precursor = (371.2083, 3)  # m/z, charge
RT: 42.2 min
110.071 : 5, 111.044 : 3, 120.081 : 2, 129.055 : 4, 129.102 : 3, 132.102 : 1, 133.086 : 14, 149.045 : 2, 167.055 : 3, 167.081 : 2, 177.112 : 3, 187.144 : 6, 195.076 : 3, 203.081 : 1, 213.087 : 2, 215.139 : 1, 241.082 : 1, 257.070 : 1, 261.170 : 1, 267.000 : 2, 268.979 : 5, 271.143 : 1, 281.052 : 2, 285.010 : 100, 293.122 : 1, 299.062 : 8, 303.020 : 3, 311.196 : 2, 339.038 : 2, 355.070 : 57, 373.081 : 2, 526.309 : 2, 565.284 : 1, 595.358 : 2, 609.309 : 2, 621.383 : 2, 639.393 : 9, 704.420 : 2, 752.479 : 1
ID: EETILRHTL [0.90]
Formula: C48H82N14O16
Matched intensity: 9%
Cleavages seen: 4 of 8
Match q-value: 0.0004
Protein: Oxysterol-binding protein-related protein 9 (OSBPL9, Q96SU4)
Measured neutral mass: 1110.603 Da
Order not shown by the fragments: E1-T3, R6-T8
Annotation: 110.071 imm H, 132.102 y1, 215.139 y2-H2O, 241.082 b2-H2O, 311.196 y5-H2O 2+, 526.309 y4, 621.383 y5-H2O, 639.393 y5, 752.479 y6

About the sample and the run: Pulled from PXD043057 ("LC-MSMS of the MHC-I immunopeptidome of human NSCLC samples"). The sample material stems from Homo sapiens. Conditions of this sample: material: lung tumor tissue; clinical group: non-small cell lung carcinoma; extract: MHC class I immunoprecipitation (W6/32), eluted peptides. Undigested sample; no protease applied. Spectra were acquired on orbitrap.